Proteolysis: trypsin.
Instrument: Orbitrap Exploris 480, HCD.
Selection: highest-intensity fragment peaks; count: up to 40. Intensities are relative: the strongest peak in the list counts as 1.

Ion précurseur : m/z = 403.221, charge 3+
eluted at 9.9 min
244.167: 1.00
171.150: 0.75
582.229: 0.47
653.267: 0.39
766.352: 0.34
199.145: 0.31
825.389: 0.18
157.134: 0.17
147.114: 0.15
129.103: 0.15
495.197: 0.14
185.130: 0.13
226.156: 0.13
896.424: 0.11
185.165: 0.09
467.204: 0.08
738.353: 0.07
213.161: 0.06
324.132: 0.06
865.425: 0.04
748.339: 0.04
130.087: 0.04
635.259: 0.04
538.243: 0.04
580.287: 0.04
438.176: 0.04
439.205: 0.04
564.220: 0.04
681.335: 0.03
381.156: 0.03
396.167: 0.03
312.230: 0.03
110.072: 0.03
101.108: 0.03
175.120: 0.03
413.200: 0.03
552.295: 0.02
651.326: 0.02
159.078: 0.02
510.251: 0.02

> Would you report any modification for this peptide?
No.

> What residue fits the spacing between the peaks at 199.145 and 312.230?
With a residue mass of 113.084, leucine or isoleucine (L/I) matches the gap of 113.085.

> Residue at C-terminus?
Lysine, K.

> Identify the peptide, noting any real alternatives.
#1 VVLASGGGHADPK: firm, 99%

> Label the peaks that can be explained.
{"101.108": "imm. K", "110.072": "imm. H", "129.103": "y1-H2O", "130.087": "y1-NH3", "147.114": "y1", "157.134": "internal LA-CO", "159.078": "internal AS", "171.150": "a2", "185.130": "internal LA", "185.165": "internal VL-CO", "199.145": "b2", "213.161": "internal VL", "226.156": "y2-H2O", "244.167": "y2", "312.230": "b3", "324.132": "internal HAD", "381.156": "internal GHAD", "413.200": "y9++", "681.335": "y7", "738.353": "y8", "825.389": "y9", "896.424": "y10"}

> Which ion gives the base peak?
m/z 244.167 is due to y2, that is, the last 2 residues (PK), charge 1+.